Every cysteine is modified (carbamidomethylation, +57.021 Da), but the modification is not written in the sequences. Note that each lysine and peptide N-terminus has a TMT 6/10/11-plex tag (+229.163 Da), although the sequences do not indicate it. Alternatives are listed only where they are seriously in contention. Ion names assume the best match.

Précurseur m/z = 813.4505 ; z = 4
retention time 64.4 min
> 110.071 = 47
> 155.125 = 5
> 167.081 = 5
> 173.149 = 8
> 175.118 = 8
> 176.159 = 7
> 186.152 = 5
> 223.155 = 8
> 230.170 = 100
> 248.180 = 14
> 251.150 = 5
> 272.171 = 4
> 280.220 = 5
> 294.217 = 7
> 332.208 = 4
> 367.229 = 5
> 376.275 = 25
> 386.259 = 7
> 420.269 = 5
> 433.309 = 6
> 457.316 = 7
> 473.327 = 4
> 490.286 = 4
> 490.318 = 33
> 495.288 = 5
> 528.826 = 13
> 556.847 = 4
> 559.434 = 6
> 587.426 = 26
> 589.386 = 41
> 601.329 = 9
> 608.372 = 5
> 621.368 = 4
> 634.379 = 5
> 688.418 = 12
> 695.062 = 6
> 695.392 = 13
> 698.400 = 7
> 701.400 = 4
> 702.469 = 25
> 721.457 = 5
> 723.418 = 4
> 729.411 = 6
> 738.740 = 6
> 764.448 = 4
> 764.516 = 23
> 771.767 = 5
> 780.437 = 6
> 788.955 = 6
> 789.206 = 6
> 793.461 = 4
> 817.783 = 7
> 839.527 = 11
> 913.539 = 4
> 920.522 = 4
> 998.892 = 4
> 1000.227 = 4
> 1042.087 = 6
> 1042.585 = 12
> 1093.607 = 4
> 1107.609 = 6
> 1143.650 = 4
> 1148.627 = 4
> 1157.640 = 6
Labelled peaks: 376.275 (y1), 490.318 (y2), 589.386 (y3), 702.469 (y4), 839.527 (y5), 420.269 (y5 2+), 587.426 (b1), 294.217 (b1 2+), 386.259 (b3 2+), 556.847 (b7 2+), 621.368 (b8 2+), 920.522 (y12-H3PO4 2+), 913.539 (b12-H3PO4 2+), 1042.087 (b14-H3PO4 2+), 1107.609 (b15-H3PO4 2+), 559.434 (a1), 110.071 (immonium H), 230.170 (intact tag), 1042.585 (b14-H3PO4 2+ 13C)
ID: KPSGLNGEASKS(ph)QEMVHLVNK via the M+1 peak
Posterior probability: 0.55
Competing matches: KPSGLNGEAS(ph)KSQEMVHLVNK via the M+1 peak [0.40]
Localization is not certain.
Organism: Homo sapiens

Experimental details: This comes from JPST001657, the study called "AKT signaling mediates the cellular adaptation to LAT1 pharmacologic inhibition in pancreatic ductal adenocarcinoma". The sample originates from Homo sapiens. For digestion, trypsin was used. Source instrument: Q Exactive.